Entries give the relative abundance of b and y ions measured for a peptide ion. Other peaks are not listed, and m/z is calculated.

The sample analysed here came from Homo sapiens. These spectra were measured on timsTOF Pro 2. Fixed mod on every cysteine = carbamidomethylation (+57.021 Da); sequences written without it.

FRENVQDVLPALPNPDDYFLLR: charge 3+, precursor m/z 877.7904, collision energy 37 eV
625.314   999 (y10++); 635.333   971 (b11++); 445.212   699 (b7++); 691.875   510 (b12++); 1038.526   388 (y8+); 1249.621   344 (y10+)
765.901   332 (y13++); 494.746   302 (b8++); 889.416   281 (b7+); 1269.659   276 (b11+); 993.520   267 (y17++); 519.766   264 (y8++)
551.288   246 (b9++); 547.262   239 (b4+); 1042.508   208 (b18++); 576.788   204 (y9++); 599.814   194 (b10++); 548.355   182 (y4+)
822.443   182 (y14++); 681.856   178 (y11++); 774.389   175 (b6+); 941.473   154 (y7+); 1116.042   147 (b19++); 826.446   143 (y6+)
797.423   140 (b14++); 988.485   140 (b8+); 1382.743   136 (b12+); 646.331   131 (b5+); 1362.705   117 (y11+); 1530.795   115 (y13+)
1101.569   112 (b9+); 711.419   98 (y5+); 1152.568   84 (y9+)

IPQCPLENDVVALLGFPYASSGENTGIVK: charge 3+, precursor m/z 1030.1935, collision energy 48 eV
1062.543   999 (y11+); 838.413   950 (b7+); 760.420   802 (y7+); 1067.483   769 (b9+); 1322.659   557 (y13+); 661.833   459 (y13++)
1469.727   311 (y14+)

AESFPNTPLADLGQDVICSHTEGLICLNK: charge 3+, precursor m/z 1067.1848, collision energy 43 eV
288.119   999 (b3+); 1227.112   783 (y22++); 1256.616   756 (b12+); 972.469   684 (y17++); 772.882   675 (y13++); 1047.550   675 (y9+)
747.331   621 (b7+); 1122.043   603 (y20++); 1277.636   585 (y23++); 1029.011   576 (y18++); 1028.505   558 (b10+); 1383.183   531 (y25++)
716.340   522 (y12++); 1143.532   495 (b11+); 435.187   486 (b4+); 1334.657   432 (y24++); 1086.525   423 (y19++); 946.503   243 (y8+)
646.283   99 (b6+); 817.460   81 (y7+)

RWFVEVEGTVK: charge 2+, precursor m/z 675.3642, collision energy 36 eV
533.293   999 (y5+); 817.436   945 (b6+); 589.325   913 (b4+); 1007.541   892 (y9+); 718.367   849 (b5+); 946.478   849 (b7+)
246.181   817 (y2+); 1104.547   806 (b9+); 404.250   666 (y4+); 1203.616   601 (b10+); 490.256   591 (b3+); 1003.500   473 (b8+)

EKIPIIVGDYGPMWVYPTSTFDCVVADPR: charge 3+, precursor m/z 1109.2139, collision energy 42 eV
931.482   999 (b16++); 849.950   805 (b15++); 732.843   775 (y13++); 557.304   678 (y5+); 1124.572   666 (b20++); 272.172   581 (y2+)
1099.506   581 (y19++); 816.403   563 (y7+); 814.375   533 (y14++); 656.373   502 (y6+); 1267.062   502 (y22++); 387.199   484 (y3+)
1464.679   357 (y13+); 1078.499   266 (y9+); 800.416   182 (b14++); 1179.546   170 (y10+); 793.518   157 (b7+)

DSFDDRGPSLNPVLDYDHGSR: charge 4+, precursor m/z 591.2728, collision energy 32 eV
579.781   999 (y10++); 849.349   739 (y7+); 367.664   367 (y6++); 465.162   275 (b4+); 319.172   272 (y3+); 531.254   270 (y9++)
397.159   260 (b7++); 481.720   223 (y8++); 545.744   213 (b10++); 793.311   208 (b7+); 1400.644   194 (b13+); 456.231   192 (y4+)
636.802   187 (y11++); 977.396   185 (b9+); 571.258   175 (y5+); 734.322   170 (y6+); 1061.501   137 (y9+); 1204.523   135 (b11+)
949.461   128 (y17++); 1090.480   121 (b10+); 1158.554   111 (y10+); 962.433   69 (y8+)

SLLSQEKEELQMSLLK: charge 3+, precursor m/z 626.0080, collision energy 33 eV
781.908   999 (y13++); 609.842   894 (y10++); 643.335   751 (b11++); 460.313   601 (y4+); 1157.605   579 (b10+); 832.496   548 (y7+)
838.450   458 (y14++); 719.412   383 (y6+); 961.539   346 (y8+); 1416.704   338 (b12+); 1218.676   300 (y10+); 1090.581   278 (y9+)
915.478   143 (b8+); 591.353   68 (y5+)

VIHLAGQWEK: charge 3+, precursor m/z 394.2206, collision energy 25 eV
462.235   999 (y3+); 534.340   844 (b5+); 484.751   757 (y8++); 831.436   727 (y7+); 463.303   621 (b4+); 647.315   582 (y5+)
718.352   427 (y6+); 175.613   87 (b3++)

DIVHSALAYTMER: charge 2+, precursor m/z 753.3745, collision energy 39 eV
1178.562   999 (y10+); 304.162   843 (y2+); 1041.503   765 (y9+); 536.250   734 (y4+); 465.246   710 (b4+); 552.278   710 (b5+)
699.313   656 (y5+); 623.315   640 (b6+); 883.434   375 (y7+); 954.471   375 (y8+); 807.436   328 (b8+); 770.350   304 (y6+)
736.399   250 (b7+); 435.202   242 (y3+)

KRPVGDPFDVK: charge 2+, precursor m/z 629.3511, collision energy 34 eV
653.373   999 (b6+); 605.329   899 (y5+); 246.181   662 (y2+); 361.208   532 (y3+); 1129.600   443 (y10+); 897.494   402 (b8+)
1012.521   367 (b9+); 973.499   355 (y9+); 285.203   349 (b2+); 777.378   325 (y7+); 1111.589   260 (b10+)